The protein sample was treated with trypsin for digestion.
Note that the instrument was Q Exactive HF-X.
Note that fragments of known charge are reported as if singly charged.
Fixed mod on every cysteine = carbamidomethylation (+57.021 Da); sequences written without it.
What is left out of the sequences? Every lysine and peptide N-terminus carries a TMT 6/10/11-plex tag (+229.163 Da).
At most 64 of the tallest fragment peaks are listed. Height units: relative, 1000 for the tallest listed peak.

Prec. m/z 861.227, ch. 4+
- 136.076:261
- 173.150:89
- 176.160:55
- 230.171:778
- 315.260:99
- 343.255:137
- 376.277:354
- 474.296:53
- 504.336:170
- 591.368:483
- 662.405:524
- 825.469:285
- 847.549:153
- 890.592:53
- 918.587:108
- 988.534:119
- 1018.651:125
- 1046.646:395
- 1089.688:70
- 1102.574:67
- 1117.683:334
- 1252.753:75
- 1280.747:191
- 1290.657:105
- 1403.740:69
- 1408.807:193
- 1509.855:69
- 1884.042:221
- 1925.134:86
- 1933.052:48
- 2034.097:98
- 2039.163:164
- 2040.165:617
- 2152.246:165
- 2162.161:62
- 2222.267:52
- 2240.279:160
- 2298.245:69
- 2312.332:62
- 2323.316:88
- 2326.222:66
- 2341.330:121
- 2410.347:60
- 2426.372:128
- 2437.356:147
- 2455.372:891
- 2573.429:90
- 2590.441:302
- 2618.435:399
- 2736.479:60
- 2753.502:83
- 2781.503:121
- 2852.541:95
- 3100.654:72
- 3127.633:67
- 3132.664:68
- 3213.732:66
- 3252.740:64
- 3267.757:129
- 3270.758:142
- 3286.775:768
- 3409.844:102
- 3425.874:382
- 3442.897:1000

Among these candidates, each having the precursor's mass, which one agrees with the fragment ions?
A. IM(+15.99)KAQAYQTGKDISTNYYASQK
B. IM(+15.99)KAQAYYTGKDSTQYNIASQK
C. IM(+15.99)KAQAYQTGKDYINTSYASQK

A
b and y ions with a match: 22 for A, 11 for B and 18 for C.

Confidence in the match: secure, 99%
Fragment matches: y1 = 376.277; y2 = 504.336; y3 = 591.368; y4 = 662.405; y5 = 825.469; y6 = 988.534; y7 = 1102.574; y9 = 1290.657; y10 = 1403.740; y13 = 1933.052; y14 = 2034.097; y15 = 2162.161; b1 = 343.255; b3 = 847.549; b4 = 918.587; b5 = 1046.646; b6 = 1117.683; b7 = 1280.747; b8 = 1408.807; b9 = 1509.855; b12 = 2039.163; b13 = 2152.246; b14-NH3 = 2222.267; b15-NH3 = 2323.316; b16-NH3 = 2437.356; a1 = 315.260; a4 = 890.592; a5 = 1018.651; a6 = 1089.688; a7 = 1252.753; immonium Y = 136.076; tag ion = 230.171